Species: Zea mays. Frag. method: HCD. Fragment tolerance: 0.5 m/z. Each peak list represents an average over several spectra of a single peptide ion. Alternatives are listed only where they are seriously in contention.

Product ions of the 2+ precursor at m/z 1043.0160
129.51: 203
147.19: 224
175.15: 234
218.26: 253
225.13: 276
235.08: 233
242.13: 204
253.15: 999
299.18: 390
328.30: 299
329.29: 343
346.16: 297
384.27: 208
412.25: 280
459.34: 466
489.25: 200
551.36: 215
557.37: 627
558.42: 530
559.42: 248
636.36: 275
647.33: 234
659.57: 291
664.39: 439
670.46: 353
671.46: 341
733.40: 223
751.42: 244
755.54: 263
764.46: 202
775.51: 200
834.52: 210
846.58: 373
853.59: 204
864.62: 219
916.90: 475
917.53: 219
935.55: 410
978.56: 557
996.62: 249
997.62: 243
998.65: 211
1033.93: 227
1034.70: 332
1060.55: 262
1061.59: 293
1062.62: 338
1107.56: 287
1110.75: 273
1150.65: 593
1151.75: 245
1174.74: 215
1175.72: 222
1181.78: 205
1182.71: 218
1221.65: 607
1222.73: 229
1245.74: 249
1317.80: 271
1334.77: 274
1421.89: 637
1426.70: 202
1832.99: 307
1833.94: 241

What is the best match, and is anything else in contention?
DHPSNLSLAGDGFDTVIQAK
Match probability: 99%

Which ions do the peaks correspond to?
y1: 147.19
y2: 218.26
y3: 346.16
y4: 459.34
y5: 558.42
y6: 659.57
y9: 978.56
y11: 1150.65
y12: 1221.65
y13: 1334.77
y14: 1421.89
y18: 1832.99
y18++: 916.90
b2: 253.15
b5: 551.36
b6: 664.39
b7: 751.42
b8: 864.62
b9: 935.55
b11: 1107.56
b14: 1426.70
b15++: 764.46
y3-H2O: 328.30
y13-NH3: 1317.80
b2-H2O: 235.08
b6-NH3: 647.33
b7-H2O: 733.40
b8-H2O: 846.58
b9-H2O: 917.53
a2: 225.13
a6: 636.36
p-H2O++: 1033.93
y5 13C: 559.42
y11 13C: 1151.75
y12 13C: 1222.73
y18 13C: 1833.94

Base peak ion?
m/z 253.15 is labelled b2, which refers to the first 2 residues (DH), charge 1+.

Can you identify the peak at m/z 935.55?
The peak at m/z 935.55 comes from b9, that is, the first 9 residues (DHPSNLSLA), charge 1+.